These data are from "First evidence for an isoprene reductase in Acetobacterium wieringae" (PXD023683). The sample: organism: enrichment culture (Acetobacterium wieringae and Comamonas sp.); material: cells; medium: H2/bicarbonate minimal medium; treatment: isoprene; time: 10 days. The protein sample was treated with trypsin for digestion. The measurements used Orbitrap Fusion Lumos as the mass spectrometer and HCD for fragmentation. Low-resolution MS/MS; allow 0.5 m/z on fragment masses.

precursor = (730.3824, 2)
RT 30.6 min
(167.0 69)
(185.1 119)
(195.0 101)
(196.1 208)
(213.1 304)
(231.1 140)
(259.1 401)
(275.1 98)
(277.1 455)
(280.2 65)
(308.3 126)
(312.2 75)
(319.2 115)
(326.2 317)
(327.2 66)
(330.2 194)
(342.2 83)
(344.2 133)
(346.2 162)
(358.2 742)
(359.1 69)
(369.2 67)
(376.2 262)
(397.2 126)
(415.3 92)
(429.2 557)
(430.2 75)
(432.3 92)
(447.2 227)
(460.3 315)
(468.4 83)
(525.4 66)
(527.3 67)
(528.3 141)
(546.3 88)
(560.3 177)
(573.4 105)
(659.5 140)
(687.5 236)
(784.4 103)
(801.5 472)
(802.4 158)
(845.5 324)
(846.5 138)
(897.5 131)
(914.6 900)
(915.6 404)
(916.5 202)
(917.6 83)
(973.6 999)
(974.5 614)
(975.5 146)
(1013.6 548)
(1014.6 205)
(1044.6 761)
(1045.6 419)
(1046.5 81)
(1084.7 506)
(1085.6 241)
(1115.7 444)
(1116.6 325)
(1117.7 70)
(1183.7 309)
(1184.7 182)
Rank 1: EM(ox)VAVLNNINAQK
Match confidence: firm
Modifications: oxidation on M2 | Cleavages seen: 10 of 12 | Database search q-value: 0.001 | Observed mass: 1458.750 Da | Order not shown by the fragments: E1-M2, Q12-K13
Ions assigned:
(167.0 69) "?"
(185.1 119) "?"
(195.0 101) "?"
(196.1 208) "?"
(213.1 304) "?"
(231.1 140) "?"
(259.1 401) "b2-H2O"
(275.1 98) "y2"
(277.1 455) "b2"
(280.2 65) "?"
(308.3 126) "?"
(312.2 75) "?"
(319.2 115) "?"
(326.2 317) "?"
(327.2 66) "?"
(330.2 194) "?"
(342.2 83) "?"
(344.2 133) "y6++"
(346.2 162) "y3"
(358.2 742) "b3-H2O"
(359.1 69) "b3-H2O isotope"
(369.2 67) "?"
(376.2 262) "b3"
(397.2 126) "?"
(415.3 92) "?"
(429.2 557) "b4-H2O"
(430.2 75) "?"
(432.3 92) "?"
(447.2 227) "b4"
(460.3 315) "y4"
(468.4 83) "?"
(525.4 66) "?"
(527.3 67) "?"
(528.3 141) "b5-H2O"
(546.3 88) "b5"
(560.3 177) "?"
(573.4 105) "y5"
(659.5 140) "b6"
(687.5 236) "y6"
(784.4 103) "y7-NH3"
(801.5 472) "y7"
(802.4 158) "y7 isotope"
(845.5 324) "?"
(846.5 138) "?"
(897.5 131) "y8-NH3"
(914.6 900) "y8"
(915.6 404) "y8 isotope"
(916.5 202) "?"
(917.6 83) "?"
(973.6 999) "?"
(974.5 614) "?"
(975.5 146) "?"
(1013.6 548) "y9"
(1014.6 205) "y9 isotope"
(1044.6 761) "?"
(1045.6 419) "?"
(1046.5 81) "?"
(1084.7 506) "y10"
(1085.6 241) "y10 isotope"
(1115.7 444) "?"
(1116.6 325) "?"
(1117.7 70) "?"
(1183.7 309) "y11"
(1184.7 182) "y11 isotope"